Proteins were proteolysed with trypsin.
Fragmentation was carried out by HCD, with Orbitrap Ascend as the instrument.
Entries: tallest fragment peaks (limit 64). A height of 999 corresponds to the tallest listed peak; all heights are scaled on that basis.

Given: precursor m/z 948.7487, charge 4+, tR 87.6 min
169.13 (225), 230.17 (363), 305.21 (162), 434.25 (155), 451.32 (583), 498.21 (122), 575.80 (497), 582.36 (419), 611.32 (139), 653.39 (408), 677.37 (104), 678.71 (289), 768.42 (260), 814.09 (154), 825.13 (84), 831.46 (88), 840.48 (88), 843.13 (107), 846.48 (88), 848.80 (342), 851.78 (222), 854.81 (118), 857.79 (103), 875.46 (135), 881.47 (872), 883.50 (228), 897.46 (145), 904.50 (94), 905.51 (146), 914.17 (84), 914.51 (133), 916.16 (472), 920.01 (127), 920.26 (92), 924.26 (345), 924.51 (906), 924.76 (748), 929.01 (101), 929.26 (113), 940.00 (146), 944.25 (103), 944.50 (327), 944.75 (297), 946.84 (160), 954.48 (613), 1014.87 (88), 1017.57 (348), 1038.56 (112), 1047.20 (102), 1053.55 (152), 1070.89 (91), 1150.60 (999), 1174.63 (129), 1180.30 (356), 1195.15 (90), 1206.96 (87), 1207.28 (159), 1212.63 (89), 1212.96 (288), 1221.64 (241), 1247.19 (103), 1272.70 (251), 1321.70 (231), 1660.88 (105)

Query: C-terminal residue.
That is lysine (K).

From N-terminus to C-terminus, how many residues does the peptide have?
27 residues long.

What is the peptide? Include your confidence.
[+304.2071]-ETAAGGLTLK[+304.2071]EERS[+79.9663]PQTLAPVGEDAMK[+304.2071] (confidence 95%)

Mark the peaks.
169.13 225 none
230.17 363 none
305.21 162 whole tag
434.25 155 b1
451.32 583 y1
498.21 122 int. PVGED
575.80 497 y8++
582.36 419 y2
611.32 139 y9++
653.39 408 y3
677.37 104 b4
678.71 289 none
768.42 260 y4
814.09 154 none
825.13 84 none
831.46 88 none
840.48 88 b11++
843.13 107 none
846.48 88 none
848.80 342 none
851.78 222 none
854.81 118 none
857.79 103 b18+++
875.46 135 none
881.47 872 b19+++
883.50 228 none
897.46 145 y5
904.50 94 b7
905.51 146 none
914.17 84 none
914.51 133 none
916.16 472 none
920.01 127 none
920.26 92 none
924.26 345 precursor-H3PO4++++
924.51 906 precursor-H3PO4++++ M+1
924.76 748 precursor-H3PO4++++ M+2
929.01 101 none
929.26 113 none
940.00 146 none
944.25 103 precursor-H2O++++
944.50 327 precursor-NH3++++
944.75 297 precursor-NH3++++ M+1
946.84 160 b21+++
954.48 613 y6
1014.87 88 none
1017.57 348 b14-H3PO4++
1038.56 112 none
1047.20 102 b24+++
1053.55 152 y7
1070.89 91 b25+++
1150.60 999 y8
1174.63 129 none
1180.30 356 none
1195.15 90 none
1206.96 87 none
1207.28 159 none
1212.63 89 none
1212.96 288 none
1221.64 241 y9
1247.19 103 none
1272.70 251 b19-H3PO4++
1321.70 231 b19++
1660.88 105 y13

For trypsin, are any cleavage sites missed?
The number of missed sites is 2: after K10 and R13.

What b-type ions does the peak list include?
b1, b4, b7, b11, b18, b19, b21, b24 and b25.

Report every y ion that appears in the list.
y1, y2, y3, y4, y5, y6, y7, y8, y9 and y13.

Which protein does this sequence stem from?
Symplekin (SYMPK, Q92797, Homo sapiens), residues 1230 to 1256.